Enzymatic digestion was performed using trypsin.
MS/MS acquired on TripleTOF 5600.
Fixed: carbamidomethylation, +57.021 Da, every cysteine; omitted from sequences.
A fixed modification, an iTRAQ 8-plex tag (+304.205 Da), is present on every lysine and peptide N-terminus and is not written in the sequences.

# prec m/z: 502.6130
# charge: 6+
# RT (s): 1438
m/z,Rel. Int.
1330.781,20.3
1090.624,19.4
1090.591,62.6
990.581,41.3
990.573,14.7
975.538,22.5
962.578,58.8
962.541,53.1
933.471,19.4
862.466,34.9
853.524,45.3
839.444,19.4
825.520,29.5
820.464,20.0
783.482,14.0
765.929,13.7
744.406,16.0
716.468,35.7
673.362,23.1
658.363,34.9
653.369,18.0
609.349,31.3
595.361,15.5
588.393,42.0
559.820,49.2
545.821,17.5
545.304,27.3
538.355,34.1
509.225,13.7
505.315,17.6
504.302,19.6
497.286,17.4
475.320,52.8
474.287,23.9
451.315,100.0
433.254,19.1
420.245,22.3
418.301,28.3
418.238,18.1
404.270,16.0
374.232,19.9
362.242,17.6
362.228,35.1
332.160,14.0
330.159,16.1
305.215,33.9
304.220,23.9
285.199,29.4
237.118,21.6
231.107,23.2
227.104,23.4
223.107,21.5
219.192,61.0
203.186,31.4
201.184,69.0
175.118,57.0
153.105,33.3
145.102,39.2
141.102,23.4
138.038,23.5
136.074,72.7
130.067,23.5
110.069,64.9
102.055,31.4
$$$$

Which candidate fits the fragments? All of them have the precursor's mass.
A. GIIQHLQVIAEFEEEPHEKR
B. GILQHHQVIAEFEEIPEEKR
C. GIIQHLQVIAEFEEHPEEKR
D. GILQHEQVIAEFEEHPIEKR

Final answer: B, GILQHHQVIAEFEEIPEEKR.

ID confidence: 99%
Fragment assignments:
- y1, 175.12
- y4^2, 433.25
- y5, 962.54
- b1, 362.23
- b2, 475.32
- b3, 588.39
- b4, 716.47
- b5, 853.52
- b6, 990.58
- b7^2, 559.82
- b8^2, 609.35
- b9, 1330.78
- b11^2, 765.93
- y8-H2O^2, 658.36
- a5, 825.52
- a6, 962.58
- imm. E, 102.06
- imm. H, 110.07